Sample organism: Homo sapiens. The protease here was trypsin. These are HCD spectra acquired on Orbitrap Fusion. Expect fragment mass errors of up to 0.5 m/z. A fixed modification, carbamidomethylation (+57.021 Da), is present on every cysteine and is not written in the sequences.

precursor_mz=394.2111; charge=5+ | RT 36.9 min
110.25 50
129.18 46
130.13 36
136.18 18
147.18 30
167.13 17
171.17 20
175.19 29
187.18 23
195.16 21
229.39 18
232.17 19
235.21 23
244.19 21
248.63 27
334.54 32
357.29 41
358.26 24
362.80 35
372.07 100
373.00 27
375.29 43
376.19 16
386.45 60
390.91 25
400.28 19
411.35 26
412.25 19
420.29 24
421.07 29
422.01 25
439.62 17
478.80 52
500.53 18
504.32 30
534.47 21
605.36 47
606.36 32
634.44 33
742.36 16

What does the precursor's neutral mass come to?
Neutral mass = 5 × (m/z − 1.00728) = 1966.019 Da.

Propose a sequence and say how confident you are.
GHARLVHVEEPHTETVR [99%]

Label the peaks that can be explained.
110.25 [immonium H], 167.13 [a2+], 175.19 [y1+], 195.16 [b2+], 375.29 [y3+], 386.45 [b7++], 390.91 [precursor-H2O^5], 420.29 [y7++], 500.53 [b9++], 504.32 [y4+], 605.36 [y5+], 634.44 [b6+], 742.36 [y6+]

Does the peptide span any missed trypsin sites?
Missed after R4; count 1.

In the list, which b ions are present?
b2, b6, b7 and b9.